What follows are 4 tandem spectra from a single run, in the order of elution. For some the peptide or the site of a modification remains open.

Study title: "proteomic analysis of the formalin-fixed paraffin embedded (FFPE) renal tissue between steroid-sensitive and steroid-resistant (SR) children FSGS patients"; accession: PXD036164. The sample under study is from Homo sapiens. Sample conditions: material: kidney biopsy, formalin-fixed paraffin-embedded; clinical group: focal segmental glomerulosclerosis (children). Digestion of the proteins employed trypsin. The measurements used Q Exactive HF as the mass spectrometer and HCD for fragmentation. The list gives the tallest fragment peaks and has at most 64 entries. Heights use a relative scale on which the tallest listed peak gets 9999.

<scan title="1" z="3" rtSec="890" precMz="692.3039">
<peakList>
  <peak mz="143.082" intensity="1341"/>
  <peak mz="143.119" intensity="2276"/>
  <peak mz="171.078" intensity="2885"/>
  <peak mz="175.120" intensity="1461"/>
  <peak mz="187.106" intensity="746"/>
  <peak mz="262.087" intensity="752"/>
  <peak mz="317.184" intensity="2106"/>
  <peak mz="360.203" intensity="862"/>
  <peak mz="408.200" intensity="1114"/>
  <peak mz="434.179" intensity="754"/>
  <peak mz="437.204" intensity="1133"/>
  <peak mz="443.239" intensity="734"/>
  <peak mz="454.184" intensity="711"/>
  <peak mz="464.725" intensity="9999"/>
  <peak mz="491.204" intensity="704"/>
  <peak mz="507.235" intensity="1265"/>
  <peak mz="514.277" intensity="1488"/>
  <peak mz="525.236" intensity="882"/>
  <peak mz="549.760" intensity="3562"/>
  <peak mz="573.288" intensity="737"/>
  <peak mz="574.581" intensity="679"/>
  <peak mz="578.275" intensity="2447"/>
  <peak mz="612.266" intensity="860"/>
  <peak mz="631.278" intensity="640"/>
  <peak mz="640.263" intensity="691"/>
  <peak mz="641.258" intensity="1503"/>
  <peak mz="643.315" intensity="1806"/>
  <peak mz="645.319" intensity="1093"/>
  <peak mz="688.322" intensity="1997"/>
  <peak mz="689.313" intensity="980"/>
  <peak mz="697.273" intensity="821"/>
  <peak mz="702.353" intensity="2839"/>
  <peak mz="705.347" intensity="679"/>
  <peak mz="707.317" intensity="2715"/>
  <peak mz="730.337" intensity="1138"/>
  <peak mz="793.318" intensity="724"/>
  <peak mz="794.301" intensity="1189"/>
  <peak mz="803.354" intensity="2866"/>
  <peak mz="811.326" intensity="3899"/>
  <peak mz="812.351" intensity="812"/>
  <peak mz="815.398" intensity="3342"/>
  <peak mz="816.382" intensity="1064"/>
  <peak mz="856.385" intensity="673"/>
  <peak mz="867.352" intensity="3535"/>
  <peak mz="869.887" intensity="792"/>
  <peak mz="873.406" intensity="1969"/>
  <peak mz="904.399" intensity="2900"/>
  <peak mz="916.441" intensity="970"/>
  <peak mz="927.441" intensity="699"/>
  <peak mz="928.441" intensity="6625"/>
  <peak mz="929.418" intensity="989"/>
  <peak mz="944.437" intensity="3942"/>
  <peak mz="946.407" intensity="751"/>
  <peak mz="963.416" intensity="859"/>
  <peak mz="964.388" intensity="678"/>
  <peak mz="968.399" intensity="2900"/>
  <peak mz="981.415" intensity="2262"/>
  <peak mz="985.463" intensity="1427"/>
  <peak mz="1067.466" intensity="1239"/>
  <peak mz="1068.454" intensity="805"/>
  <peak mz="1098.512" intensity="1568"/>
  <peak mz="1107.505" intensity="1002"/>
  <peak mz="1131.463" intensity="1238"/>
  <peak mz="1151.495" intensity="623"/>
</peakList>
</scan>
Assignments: no ion series assigned
Putative peptide: unidentified
Precursor neutral mass: 2073.890 Da

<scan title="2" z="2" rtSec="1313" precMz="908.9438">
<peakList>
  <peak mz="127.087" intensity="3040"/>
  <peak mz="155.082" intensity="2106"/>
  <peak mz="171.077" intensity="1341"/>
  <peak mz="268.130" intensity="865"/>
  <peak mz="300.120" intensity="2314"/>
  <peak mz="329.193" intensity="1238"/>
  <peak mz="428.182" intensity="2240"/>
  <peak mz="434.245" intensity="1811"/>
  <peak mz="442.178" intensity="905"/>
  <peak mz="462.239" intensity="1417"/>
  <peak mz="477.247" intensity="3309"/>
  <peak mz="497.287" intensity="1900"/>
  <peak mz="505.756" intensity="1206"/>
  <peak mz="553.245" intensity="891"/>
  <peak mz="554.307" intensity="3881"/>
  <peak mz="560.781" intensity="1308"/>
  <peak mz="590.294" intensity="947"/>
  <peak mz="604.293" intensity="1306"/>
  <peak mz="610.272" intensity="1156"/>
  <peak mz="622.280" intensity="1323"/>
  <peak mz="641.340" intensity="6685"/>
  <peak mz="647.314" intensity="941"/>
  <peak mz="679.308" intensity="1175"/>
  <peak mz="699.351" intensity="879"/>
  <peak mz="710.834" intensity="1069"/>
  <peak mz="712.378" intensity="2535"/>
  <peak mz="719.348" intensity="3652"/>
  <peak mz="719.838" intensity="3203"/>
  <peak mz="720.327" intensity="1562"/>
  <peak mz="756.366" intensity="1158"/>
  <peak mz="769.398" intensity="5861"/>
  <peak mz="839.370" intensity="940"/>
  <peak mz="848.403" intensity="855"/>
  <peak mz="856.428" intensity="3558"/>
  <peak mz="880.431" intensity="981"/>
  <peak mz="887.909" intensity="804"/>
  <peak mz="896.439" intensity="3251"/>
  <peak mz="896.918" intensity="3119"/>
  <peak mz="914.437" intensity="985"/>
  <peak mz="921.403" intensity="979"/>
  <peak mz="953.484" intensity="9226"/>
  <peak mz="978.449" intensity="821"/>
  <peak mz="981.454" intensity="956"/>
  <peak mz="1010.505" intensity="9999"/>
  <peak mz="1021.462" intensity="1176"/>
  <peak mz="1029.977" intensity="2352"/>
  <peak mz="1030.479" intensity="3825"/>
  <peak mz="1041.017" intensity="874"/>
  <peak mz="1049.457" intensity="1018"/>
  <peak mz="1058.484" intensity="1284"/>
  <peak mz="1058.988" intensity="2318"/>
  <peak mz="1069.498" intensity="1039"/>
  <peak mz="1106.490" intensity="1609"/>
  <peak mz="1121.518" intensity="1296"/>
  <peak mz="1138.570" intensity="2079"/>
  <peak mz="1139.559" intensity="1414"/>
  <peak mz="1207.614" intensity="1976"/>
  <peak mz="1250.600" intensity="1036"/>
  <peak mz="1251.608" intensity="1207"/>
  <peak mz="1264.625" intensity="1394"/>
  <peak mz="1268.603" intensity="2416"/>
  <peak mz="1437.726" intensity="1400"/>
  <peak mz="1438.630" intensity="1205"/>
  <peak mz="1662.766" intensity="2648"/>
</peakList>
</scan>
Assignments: y3 at 329.193; y5 at 497.287; y6 at 554.307; y7 at 641.340; y8 at 712.378; y9 at 769.398; y10 at 856.428; y11 at 953.484; y11++ at 477.247; y12 at 1010.505; y12++ at 505.756; y13 at 1138.570; y20++ at 880.431; b2 at 155.082; b8 at 679.308; y13-H2O++ at 560.781; a2 at 127.087
Putative peptide: GPPGSPGEQGPSGASGPAGPR
Chance of being right: 99%
Explained intensity: 45%
From protein: Collagen alpha-1(I) chain (COL1A1, P02452)
Precursor neutral mass: 1815.873 Da

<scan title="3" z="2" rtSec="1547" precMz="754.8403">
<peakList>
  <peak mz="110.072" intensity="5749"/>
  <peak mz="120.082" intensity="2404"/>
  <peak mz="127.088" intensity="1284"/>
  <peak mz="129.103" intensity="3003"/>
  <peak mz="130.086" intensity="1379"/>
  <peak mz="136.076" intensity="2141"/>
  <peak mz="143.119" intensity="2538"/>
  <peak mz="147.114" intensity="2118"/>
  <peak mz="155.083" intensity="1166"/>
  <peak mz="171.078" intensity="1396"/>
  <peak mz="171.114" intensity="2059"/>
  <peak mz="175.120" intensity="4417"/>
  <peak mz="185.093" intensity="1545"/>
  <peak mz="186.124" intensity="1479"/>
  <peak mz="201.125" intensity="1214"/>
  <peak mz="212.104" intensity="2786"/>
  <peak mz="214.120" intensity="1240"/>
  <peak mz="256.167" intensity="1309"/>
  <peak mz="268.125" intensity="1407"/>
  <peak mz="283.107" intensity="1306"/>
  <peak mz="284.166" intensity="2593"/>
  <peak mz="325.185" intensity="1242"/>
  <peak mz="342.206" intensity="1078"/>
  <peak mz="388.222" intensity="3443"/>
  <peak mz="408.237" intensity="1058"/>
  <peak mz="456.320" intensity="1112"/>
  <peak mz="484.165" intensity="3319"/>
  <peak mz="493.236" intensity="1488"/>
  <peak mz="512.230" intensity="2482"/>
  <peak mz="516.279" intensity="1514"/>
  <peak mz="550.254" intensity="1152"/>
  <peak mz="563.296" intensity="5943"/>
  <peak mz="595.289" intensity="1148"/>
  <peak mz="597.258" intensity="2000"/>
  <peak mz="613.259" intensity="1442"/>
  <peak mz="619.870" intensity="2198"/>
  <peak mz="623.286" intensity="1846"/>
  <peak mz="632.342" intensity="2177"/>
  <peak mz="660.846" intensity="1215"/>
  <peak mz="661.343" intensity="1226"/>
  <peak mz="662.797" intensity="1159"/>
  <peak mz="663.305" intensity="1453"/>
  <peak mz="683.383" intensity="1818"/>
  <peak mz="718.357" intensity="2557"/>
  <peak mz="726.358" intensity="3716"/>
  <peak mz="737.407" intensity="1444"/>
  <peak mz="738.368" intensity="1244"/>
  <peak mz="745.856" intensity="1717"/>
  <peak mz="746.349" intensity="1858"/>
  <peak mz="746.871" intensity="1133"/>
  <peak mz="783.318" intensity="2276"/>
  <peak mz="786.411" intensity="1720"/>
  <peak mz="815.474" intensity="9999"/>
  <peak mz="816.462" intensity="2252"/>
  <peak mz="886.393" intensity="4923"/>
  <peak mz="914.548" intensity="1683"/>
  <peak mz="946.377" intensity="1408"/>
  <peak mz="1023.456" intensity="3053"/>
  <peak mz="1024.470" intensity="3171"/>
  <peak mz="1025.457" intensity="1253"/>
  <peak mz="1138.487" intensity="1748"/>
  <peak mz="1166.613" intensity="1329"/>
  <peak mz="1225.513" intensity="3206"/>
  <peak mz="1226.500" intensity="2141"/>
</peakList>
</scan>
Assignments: y1 at 175.120; y5 at 563.296; y6 at 726.358; y7 at 886.393; y8 at 1023.456; y8++ at 512.230; y9 at 1138.487; y10 at 1225.513; y10++ at 613.259; y11++ at 662.797; b2 at 185.093; b3 at 284.166; b6 at 623.286; b7 at 783.318; b8 at 946.377; a3 at 256.167; a6 at 595.289; imm(H) at 110.072; imm(F) at 120.082; imm(Y) at 136.076
Putative peptide: (+27.99)-GVVSDHC(+57.02)YPFSGR
Chance of being right: 85%
Lower-ranked matches: other 15%
Explained intensity: 39%
From protein: Tubulointerstitial nephritis antigen-like (TINAGL1, Q9GZM7)
Precursor neutral mass: 1507.666 Da

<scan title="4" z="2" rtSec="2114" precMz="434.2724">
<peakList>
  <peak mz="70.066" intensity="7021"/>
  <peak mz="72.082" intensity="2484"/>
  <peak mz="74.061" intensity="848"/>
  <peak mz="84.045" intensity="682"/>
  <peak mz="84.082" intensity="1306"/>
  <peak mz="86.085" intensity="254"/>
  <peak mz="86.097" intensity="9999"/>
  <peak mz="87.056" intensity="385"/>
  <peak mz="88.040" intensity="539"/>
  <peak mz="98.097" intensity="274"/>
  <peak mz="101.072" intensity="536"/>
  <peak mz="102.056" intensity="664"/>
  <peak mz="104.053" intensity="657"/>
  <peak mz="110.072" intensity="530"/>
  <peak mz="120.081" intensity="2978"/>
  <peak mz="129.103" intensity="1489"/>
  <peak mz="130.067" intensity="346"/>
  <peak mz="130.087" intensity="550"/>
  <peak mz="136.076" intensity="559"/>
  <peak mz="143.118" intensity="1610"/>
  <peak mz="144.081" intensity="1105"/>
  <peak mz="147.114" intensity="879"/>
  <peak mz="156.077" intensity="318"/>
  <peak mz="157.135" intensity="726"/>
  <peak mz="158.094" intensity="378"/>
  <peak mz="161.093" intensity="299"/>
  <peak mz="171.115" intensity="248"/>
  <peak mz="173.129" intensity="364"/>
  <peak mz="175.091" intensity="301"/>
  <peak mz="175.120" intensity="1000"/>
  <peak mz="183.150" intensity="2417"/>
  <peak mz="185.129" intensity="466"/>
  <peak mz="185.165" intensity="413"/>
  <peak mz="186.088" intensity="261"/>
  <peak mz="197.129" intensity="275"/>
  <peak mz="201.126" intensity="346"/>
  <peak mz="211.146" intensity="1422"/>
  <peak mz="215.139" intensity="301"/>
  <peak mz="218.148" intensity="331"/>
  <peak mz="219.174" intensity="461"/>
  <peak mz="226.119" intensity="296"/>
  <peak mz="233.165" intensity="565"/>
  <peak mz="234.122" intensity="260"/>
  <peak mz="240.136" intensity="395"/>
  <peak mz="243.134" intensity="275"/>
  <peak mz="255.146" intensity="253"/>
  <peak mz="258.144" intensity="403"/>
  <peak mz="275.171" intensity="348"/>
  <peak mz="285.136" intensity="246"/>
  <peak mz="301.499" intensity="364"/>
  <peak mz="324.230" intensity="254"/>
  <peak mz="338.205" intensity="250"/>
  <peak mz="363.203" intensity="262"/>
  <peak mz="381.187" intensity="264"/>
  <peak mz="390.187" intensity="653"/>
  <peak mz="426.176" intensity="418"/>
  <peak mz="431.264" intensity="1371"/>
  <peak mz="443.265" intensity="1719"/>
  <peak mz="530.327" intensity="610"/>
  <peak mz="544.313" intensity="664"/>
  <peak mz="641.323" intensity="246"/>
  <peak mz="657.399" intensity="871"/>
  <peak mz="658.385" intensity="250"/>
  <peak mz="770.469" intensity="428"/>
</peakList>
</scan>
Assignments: y1 at 147.114; y2 at 218.148; y4 at 443.265; y5 at 544.313; y6 at 657.399; b2 at 211.146; b3 at 324.230; y1-H2O at 129.103; y1-NH3 at 130.087; y2-NH3 at 201.126; a2 at 183.150; int(IT-H2O) at 197.129; int(IT) at 215.139; int(PQ) at 226.119; imm(P) at 70.066; imm(T) at 74.061; imm(Q-NH3) at 84.045; imm(K-NH3) at 84.082; imm(L/I) at 86.097; imm(Q) at 101.072
Putative peptide: PLITPQAK
Chance of being right: 99%
Explained intensity: 56%
From protein: Methylmalonate-semialdehyde/malonate-semialdehyde dehydrogenase [acylating], mitochondrial (ALDH6A1, Q02252)
Precursor neutral mass: 866.530 Da